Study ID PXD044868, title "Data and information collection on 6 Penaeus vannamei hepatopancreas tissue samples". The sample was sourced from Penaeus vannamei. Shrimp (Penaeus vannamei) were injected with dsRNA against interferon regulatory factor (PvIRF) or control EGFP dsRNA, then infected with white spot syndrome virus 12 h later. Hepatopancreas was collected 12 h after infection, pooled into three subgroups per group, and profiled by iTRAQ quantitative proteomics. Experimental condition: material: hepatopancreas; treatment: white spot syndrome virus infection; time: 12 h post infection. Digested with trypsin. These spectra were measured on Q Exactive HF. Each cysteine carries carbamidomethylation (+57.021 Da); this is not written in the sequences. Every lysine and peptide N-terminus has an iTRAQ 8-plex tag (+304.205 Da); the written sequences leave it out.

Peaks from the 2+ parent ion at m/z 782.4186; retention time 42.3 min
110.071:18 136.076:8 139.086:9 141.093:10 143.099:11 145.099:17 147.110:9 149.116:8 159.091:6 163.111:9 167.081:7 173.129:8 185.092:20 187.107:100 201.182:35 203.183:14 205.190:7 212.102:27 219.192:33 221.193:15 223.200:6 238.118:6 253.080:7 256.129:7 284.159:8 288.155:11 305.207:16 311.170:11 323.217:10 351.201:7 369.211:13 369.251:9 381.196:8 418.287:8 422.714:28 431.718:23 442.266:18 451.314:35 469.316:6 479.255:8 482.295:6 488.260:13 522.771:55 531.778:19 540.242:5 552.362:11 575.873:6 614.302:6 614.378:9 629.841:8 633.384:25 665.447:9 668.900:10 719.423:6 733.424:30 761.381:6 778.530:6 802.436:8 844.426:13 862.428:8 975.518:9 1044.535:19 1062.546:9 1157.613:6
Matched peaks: 187.107: y2 +PA | 288.155: y3 +T | 442.266: b1 +H | 761.381: b4 +GDF | 862.428: b5 +T | 975.518: b6 +L | 488.260: b6^2+ | 1062.546: b7 +S | 531.778: b7^2+ | 844.426: b5-H2O | 479.255: b6-H2O^2+ | 1044.535: b7-H2O | 522.771: b7-H2O^2+ | 1157.613: b8-H2O | 629.841: b9-H2O^2+ | 110.071: Imm-H
Assignment: HGDFTLSITTPA, high, 99%
Mods: only the fixed ones
Calculated monoisotopic mass: 1562.8247 Da
Mass error: -1.3 ppm
Share of listed intensity explained: 35%
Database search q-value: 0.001
Source protein: Beta-1,3-glucan binding protein (C7M84_011250, A0A423T1V1)
Species: Penaeus vannamei
Neutral mass: 1562.823 Da
Residues whose order the peaks leave open: G2-F4, I8-T9, P11-A12